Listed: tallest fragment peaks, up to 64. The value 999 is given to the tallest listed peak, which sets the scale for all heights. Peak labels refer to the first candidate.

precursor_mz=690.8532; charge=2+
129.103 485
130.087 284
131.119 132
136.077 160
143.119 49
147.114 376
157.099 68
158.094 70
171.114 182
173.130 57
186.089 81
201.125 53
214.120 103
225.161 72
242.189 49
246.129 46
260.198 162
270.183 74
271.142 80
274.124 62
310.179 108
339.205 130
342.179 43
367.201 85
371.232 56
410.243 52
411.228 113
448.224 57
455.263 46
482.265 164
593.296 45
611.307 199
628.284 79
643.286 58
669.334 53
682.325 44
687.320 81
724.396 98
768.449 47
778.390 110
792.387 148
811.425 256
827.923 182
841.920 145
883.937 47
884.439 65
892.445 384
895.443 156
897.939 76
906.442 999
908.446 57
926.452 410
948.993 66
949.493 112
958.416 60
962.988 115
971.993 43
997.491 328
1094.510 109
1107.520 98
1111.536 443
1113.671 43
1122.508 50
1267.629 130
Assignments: {"129.10": "y1-H2O", "130.09": "y1-NH3", "136.08": "imm. Y", "143.12": "a2", "147.11": "y1", "157.10": "int GV", "158.09": "int NA-CO", "171.11": "b2", "173.13": "int SI-CO", "186.09": "int NA", "201.13": "int SI", "214.12": "int VN", "242.19": "a3", "270.18": "b3", "271.14": "int GVN", "310.18": "y2", "342.18": "int GVNA", "367.20": "b4-NH3", "411.23": "y3", "455.26": "b5", "482.27": "y4", "593.30": "y5-H2O", "611.31": "y5", "724.40": "y6", "811.43": "y7", "908.45": "y8-H2O", "926.45": "y8", "997.49": "y9", "1094.51": "y10-NH3", "1111.54": "y10", "1267.63": "y12"}
Proposed sequence: LGVNADSIEATYK - 99%
Formula: C60H97N15O22 | Calculated monoisotopic mass: 1379.6933 Da | Intensity explained: 54% | From protein: Large ribosomal subunit protein uL18 (LOC113492511, A0A7E5VBX4) | Position in protein: 229-241 | Observed mass: 1379.692 Da

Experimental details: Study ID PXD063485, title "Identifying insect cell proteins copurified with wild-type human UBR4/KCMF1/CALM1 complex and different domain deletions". Sample origin: Trichoplusia ni. Sample conditions: strain: High Five cells; material: purified recombinant human UBR4/KCMF1/CALM1 complex with copurified insect proteins; extract: HisTrap affinity and size-exclusion purification. The enzyme used for digestion was trypsin. Mass spectrometer Orbitrap Exploris 480, fragmentation HCD.